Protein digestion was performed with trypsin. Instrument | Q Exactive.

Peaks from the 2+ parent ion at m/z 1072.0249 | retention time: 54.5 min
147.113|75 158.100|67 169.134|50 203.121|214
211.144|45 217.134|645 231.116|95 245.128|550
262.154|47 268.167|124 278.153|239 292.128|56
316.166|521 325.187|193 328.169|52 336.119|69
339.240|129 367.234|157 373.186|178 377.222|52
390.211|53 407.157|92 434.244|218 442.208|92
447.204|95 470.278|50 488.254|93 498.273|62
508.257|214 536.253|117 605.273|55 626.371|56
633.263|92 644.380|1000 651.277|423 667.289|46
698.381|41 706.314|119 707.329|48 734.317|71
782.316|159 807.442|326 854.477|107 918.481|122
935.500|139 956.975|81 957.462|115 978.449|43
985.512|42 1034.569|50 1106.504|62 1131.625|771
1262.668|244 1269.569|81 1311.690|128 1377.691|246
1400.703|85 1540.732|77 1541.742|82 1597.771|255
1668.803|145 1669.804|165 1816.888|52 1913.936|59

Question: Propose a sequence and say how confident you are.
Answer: MVPFAGYDMPVQYPLGVMK
Confidence: almost certain
Runners-up: none

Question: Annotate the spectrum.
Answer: 644.380: y6, 1131.625: y10, 217.134: int PF-CO, 245.128: int PF, 316.166: int PFA, 651.277: int PFAGYD, 807.442: y7, 1597.771: y14, 1377.691: y12, 1262.668: y11, 278.153: y2, 434.244: y4, 203.121: a2, 325.187: int PVQ, 373.186: int PFAG, 1669.804: y15+i, 367.234: int PLGV, 1668.803: y15, 935.500: y8, 268.167: int PLG, 918.481: y8-NH3, 536.253: int PFAGY, 231.116: b2, 488.254: int PVQY, 407.157: int AGYD, 956.975: y17²⁺, 147.113: y1, 336.119: int GYD, 498.273: int PLGVM, 292.128: int QY, 328.169: b3, 377.222: y3, 1034.569: y9, 211.144: int PL

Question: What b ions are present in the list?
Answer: b2 and b3.